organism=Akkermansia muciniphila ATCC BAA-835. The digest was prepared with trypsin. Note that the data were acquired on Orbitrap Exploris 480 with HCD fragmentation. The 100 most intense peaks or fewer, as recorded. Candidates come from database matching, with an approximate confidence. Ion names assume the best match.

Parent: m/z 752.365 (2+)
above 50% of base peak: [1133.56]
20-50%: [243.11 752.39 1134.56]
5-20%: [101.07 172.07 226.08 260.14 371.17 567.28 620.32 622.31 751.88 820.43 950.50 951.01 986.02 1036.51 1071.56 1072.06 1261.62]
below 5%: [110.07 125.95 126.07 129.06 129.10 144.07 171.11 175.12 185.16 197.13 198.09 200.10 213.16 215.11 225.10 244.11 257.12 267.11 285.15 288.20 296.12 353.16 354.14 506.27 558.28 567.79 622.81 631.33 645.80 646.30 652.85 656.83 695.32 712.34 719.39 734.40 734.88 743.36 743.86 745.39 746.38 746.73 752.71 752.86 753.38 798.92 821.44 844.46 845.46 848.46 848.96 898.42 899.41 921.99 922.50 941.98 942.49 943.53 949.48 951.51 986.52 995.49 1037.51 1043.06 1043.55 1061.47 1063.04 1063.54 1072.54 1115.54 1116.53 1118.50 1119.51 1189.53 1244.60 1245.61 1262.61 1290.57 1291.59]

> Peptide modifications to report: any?
Negative.

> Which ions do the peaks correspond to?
[(101.07, "imm. Q"), (129.06, "int. GA"), (144.07, "a2"), (172.07, "b2"), (175.12, "y1"), (200.10, "int. AQ"), (215.11, "a3"), (225.10, "b3-H2O"), (226.08, "b3-NH3"), (243.11, "b3"), (257.12, "int. GAQ"), (288.20, "y2"), (353.16, "b4-H2O"), (354.14, "b4-NH3"), (371.17, "b4"), (558.28, "y10-H2O++"), (567.28, "y10++"), (567.79, "y10++ isotope"), (620.32, "y5"), (622.31, "y11-H2O++"), (622.81, "y11-H2O++ isotope"), (719.39, "y6"), (743.36, "precursor-H2O++"), (743.86, "precursor-NH3++"), (820.43, "y7"), (821.44, "y7 isotope"), (949.48, "y8"), (1036.51, "y9"), (1037.51, "y9 isotope"), (1115.54, "y10-H2O"), (1133.56, "y10"), (1134.56, "y10 isotope"), (1244.60, "y11-NH3"), (1245.61, "y11-NH3 isotope"), (1261.62, "y11")]

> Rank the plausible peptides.
NGAQPSETVNSMIR (confidence 99%)

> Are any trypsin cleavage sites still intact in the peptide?
None present.

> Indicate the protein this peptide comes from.
Small ribosomal subunit protein bS16 (rpsP, B2UMG5), residues 62 to 75.

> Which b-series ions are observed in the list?
b2, b3 and b4.